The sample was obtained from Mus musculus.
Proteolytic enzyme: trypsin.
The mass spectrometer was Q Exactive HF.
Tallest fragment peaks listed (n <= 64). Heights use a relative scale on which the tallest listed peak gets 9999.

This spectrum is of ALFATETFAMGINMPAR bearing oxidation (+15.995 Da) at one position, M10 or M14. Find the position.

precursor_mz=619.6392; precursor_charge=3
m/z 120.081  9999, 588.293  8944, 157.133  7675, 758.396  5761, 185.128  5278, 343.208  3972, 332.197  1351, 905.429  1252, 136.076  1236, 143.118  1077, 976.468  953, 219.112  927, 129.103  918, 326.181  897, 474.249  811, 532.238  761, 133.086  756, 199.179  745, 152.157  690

Site: M10. Peptide: ALFATETFAM[Oxidation]GINMPAR. For y4 at 474.249, y5 at 588.293 and y7 at 758.396, M10 gives a match and placement on M14 gives none.

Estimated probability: 99%
Fragment annotation: [(120.081, "Imm-F"), (157.133, "a2"), (185.128, "b2"), (219.112, "int. FA"), (326.181, "y3-17"), (332.197, "b3"), (343.208, "y3"), (474.249, "y4"), (588.293, "y5"), (758.396, "y7"), (905.429, "y8"), (976.468, "y9")]